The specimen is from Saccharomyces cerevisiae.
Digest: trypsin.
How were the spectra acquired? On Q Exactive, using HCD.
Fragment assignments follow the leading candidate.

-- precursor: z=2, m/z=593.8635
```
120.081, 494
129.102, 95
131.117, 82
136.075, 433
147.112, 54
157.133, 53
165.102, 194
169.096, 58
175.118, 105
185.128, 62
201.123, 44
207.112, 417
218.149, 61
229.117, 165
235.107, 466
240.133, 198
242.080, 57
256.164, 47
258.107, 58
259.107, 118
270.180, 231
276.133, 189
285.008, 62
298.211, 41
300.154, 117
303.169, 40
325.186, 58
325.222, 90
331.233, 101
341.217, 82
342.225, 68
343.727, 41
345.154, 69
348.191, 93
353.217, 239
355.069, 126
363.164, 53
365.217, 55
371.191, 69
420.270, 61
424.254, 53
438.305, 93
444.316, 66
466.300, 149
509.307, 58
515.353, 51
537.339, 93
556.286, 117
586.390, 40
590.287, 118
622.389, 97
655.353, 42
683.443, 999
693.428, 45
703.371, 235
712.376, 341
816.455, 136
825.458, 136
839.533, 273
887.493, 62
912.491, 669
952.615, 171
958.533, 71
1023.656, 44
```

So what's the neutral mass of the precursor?
Multiplying (m/z − 1.00728) by 2 gives a neutral mass of 1185.712 Da.

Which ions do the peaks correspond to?
mz,ion
683.443,y7
235.107,b2
136.075,immonium Y
207.112,a2
839.533,y8
353.217,PAAL internal
240.133,PAA internal
952.615,y9
466.300,PAALL internal
331.233,y3
129.102,y1-H2O
348.191,b3
537.339,PAALLA internal
341.217,AIK[Formyl] internal
342.225,y7++
444.316,y4
420.270,y8++
218.149,y2
325.186,K[Formyl]PA internal
147.112,y1
515.353,y5
256.164,AAL internal
1023.656,y10
201.123,y2-NH3
298.211,ALL internal
586.390,y6

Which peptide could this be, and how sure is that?
YAIK[Formyl]PAALLAK
Match confidence: very likely, 90%

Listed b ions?
b2 and b3.

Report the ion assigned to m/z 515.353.
It is y5 at m/z 515.353: the last 5 residues (ALLAK), charge 1+.

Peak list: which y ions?
y1, y2, y3, y4, y5, y6, y7, y8, y9 and y10.